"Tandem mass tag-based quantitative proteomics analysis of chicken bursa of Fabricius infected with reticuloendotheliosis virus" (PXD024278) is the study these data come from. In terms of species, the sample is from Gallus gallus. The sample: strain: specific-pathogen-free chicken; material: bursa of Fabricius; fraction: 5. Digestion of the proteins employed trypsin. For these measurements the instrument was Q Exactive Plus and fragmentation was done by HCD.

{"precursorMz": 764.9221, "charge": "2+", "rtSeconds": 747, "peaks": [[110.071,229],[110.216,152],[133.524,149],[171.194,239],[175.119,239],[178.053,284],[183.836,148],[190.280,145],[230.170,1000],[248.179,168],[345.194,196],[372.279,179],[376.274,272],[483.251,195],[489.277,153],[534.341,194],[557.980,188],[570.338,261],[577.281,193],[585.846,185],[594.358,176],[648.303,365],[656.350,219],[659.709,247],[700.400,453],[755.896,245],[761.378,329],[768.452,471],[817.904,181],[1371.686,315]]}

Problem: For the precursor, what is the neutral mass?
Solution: (m/z − 1.00728) × 2 = 1527.830 Da.

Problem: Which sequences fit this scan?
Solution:
  (tmt)-DSSELPHASK(tmt) (confidence 98%)

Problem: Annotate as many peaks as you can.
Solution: 110.071 imm. H, 230.170 cleaved tag, 345.194 b1, 376.274 y1, 534.341 y3, 577.281 b9^2, 648.303 b4, 755.896 precursor-18^2, 761.378 b5, 768.452 y5

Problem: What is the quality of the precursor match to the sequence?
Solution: With a calculated m/z of 764.9222, the error comes to -0.1 ppm.

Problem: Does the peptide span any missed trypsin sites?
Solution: Count: 0.